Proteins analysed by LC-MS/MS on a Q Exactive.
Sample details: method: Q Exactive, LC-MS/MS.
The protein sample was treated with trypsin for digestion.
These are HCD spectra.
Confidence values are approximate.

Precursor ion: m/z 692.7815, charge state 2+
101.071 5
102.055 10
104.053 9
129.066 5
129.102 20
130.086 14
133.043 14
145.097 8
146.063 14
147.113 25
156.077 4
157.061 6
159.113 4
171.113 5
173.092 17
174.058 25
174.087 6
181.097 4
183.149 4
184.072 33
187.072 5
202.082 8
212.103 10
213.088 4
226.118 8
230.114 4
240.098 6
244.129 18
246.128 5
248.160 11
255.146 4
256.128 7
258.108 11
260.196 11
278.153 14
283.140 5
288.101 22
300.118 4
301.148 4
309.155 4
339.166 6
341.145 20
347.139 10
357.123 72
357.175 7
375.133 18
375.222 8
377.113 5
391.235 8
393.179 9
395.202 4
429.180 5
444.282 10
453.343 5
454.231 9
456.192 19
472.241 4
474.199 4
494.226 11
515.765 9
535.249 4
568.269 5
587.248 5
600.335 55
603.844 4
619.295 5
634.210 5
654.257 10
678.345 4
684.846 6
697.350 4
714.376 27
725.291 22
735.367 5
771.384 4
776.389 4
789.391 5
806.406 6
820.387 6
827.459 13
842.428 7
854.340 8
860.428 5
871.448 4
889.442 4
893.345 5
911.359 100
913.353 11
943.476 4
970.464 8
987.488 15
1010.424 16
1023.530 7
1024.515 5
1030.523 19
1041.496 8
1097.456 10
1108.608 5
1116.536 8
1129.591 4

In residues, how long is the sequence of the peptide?
12 residues long.

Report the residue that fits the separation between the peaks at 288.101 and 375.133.
Gap 87.032: serine (S), residue mass 87.032.

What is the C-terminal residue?
K = lysine.

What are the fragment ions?
y1 +K = 147.113; y2 +M = 278.153; y3 +D = 393.179; y4 +T = 494.226; y5 +C(cam) = 654.257; y6 +A = 725.291; y7 +E = 854.340; y8 +G = 911.359; y9 +V = 1010.424; y10 +S = 1097.456; b1 +(ac)-M = 174.058; b2 +N = 288.101; b3 +S = 375.133; b4 +V = 474.199; y1-H2O = 129.102; y1-NH3 = 130.086; y8-H2O = 893.345; b3-H2O = 357.123; a1 = 146.063; a3 = 347.139; int. SVG-H2O = 226.118; int. GEA-H2O = 240.098; int. SVG = 244.129; int. GEA = 258.108; int. NSV-H2O = 283.140; int. NSV = 301.148; int. VGEA = 357.175; int. C(cam)TD = 377.113; Imm-E = 102.055; Imm-M = 104.053; Imm-C(cam) = 133.043

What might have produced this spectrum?
1. (ac)-MNSVGEAC(cam)TDMK, 99%

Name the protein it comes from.
TP53-regulated inhibitor of apoptosis 1 (TRIAP1, O43715), residues 1 to 12.